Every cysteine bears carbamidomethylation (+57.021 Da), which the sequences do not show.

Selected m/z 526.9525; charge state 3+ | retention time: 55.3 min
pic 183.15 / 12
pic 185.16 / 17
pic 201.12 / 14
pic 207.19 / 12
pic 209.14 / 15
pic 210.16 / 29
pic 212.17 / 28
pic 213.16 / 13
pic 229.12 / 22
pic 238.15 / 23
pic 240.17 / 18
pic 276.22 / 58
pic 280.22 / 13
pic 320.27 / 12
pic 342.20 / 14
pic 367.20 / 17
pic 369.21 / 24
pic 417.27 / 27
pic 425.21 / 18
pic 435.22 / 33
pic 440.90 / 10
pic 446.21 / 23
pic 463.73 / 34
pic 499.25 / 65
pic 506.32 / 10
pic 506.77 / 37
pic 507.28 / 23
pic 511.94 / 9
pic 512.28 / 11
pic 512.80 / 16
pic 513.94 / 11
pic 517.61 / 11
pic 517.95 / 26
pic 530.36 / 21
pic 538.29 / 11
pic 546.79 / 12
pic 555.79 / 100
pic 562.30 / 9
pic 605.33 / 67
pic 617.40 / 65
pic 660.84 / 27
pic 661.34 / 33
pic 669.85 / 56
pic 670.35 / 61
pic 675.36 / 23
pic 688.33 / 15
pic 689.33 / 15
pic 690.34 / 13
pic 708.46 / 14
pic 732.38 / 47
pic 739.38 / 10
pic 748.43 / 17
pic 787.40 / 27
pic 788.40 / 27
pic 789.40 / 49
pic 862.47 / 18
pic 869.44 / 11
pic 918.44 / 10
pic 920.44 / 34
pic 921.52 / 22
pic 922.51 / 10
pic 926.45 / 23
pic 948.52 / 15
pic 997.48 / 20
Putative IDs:
1. (ac)-VVEVLAGHGHLYSR - very high, 99%
Modified residues: acetylation on the N-terminus | Error: +2.7 ppm | Explained intensity: 43% | Backbone bonds with an ion: 10 of 13 | Source protein: Fatty acid synthase (FASN, P49327) | Neutral mass: 1577.836 Da | Order taken from the database: V1-V2, Y12-R14
Marked peaks: y3 = 425.21 | y4 = 538.29 | y5 = 675.36 | y6 = 732.38 | y7 = 869.44 | y7^2 = 435.22 | y8 = 926.45 | y8^2 = 463.73 | y9 = 997.48 | y9^2 = 499.25 | y10^2 = 555.79 | y11^2 = 605.33 | y12^2 = 669.85 | y10-H2O^2 = 546.79 | y12-H2O^2 = 660.84 | b10-H2O^2 = 512.28 | a2 = 213.16 | a3 = 342.20 | y12-H2O^2 M+1 = 661.34 | y12^2 M+1 = 670.35

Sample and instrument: The sample material stems from Homo sapiens. Experimental condition: strain: BT-474; material: cultured breast cancer cells; extract: full proteome, hydrophilic strong anion exchange fractionation; fraction: 7. For digestion, trypsin was used. Spectra were acquired by HCD fragmentation.